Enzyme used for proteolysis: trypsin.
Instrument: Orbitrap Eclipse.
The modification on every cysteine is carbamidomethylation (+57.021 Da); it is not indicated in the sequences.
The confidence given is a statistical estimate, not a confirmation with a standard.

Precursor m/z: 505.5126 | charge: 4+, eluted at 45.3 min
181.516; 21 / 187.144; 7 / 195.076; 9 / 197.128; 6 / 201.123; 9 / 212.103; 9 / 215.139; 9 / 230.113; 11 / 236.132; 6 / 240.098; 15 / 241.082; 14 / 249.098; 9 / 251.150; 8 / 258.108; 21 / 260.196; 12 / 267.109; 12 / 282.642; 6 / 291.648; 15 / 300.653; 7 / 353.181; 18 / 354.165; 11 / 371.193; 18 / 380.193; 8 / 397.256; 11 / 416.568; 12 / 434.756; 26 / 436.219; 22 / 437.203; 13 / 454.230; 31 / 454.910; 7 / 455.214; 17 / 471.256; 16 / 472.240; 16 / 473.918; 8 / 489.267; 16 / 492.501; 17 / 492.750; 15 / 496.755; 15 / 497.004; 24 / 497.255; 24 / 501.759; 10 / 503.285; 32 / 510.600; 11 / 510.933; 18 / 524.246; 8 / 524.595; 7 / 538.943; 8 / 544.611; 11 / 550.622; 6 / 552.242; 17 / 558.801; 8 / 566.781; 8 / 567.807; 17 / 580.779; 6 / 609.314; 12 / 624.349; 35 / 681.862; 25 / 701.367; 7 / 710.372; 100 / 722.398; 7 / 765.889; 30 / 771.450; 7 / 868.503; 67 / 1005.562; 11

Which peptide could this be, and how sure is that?
QELTQGDLEHPFNLHLK - 0.99

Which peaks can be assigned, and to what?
{"260.196": "y2", "397.256": "y3", "771.450": "y6", "868.503": "y7", "434.756": "y7^2", "1005.562": "y8", "503.285": "y8^2", "567.807": "y9^2", "624.349": "y10^2", "416.568": "y10^3", "681.862": "y11^2", "454.910": "y11^3", "710.372": "y12^2", "473.918": "y12^3", "258.108": "b2", "371.193": "b3", "472.240": "b4", "558.801": "y9-H2O^2", "701.367": "y12-H2O^2", "765.889": "y13-NH3^2", "240.098": "b2-H2O", "241.082": "b2-NH3", "353.181": "b3-H2O", "354.165": "b3-NH3", "454.230": "b4-H2O", "455.214": "b4-NH3", "230.113": "a2", "187.144": "int LT-CO", "197.128": "int LT-H2O", "215.139": "int LT", "249.098": "int EH-H2O", "251.150": "int LH", "267.109": "int EH", "380.193": "int LEH", "609.314": "int PFNLH", "722.398": "int PFNLHL"}

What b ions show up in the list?
b2, b3 and b4.

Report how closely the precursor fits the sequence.
Error in ppm: -0.4 (calculated m/z 505.5128).